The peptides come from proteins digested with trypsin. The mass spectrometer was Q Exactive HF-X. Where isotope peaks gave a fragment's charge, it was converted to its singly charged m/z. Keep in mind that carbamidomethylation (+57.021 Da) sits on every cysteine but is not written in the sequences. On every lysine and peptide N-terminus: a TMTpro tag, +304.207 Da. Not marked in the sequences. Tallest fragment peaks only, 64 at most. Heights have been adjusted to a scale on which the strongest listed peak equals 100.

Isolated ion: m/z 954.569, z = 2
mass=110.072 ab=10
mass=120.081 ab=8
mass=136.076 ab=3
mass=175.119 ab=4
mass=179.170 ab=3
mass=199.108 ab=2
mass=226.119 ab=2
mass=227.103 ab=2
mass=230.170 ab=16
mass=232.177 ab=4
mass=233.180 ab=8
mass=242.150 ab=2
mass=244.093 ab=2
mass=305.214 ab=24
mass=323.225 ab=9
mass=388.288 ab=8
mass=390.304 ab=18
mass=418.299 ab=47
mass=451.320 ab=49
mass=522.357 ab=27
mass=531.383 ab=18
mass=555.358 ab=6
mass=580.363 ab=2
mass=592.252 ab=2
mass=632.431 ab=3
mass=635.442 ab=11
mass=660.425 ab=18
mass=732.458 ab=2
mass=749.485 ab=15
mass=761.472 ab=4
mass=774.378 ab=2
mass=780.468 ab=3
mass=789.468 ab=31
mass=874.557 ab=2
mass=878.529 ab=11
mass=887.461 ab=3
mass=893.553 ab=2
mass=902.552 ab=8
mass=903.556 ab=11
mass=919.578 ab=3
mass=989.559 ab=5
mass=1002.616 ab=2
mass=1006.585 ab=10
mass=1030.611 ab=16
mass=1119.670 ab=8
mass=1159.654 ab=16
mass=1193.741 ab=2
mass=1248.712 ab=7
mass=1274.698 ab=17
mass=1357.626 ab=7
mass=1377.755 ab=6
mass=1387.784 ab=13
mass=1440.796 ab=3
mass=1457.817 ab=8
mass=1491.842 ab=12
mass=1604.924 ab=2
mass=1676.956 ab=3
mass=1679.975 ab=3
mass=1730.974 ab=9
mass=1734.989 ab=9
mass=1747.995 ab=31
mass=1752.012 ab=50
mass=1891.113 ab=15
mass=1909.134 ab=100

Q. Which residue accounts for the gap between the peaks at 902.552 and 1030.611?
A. The match is glutamine (Q): gap 128.059, residue mass 128.059.

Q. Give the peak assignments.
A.
- y1 +K, 451.320
- y2 +A, 522.357
- y3 +L, 635.442
- y4 +N, 749.485
- y5 +E, 878.529
- y6 +Q, 1006.585
- y7 +L, 1119.670
- y8 +E, 1248.712
- y9 +E, 1377.755
- b1 +I, 418.299
- b2 +L, 531.383
- b3 +E, 660.425
- b4 +E, 789.468
- b5 +L, 902.552
- b6 +Q, 1030.611
- b7 +E, 1159.654
- b10 +NLA, 1457.817
- y4-NH3, 732.458
- y6-NH3, 989.559
- b10-NH3, 1440.796
- a1, 390.304
- a3, 632.431
- a4, 761.472
- a5, 874.557
- a6, 1002.616
- int(LQ), 242.150
- int(EN), 244.093
- intact tag, 305.214

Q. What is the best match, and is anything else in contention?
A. ILEELQENLAK (confidence 0.99)

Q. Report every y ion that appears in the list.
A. y1, y2, y3, y4, y5, y6, y7, y8 and y9.

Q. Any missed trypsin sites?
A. Zero missed sites.

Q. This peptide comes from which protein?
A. Microtubule-associated protein (MAP4, A0A9F5IVT9), residues 1807 to 1817.

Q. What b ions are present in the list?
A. b1, b2, b3, b4, b5, b6, b7 and b10.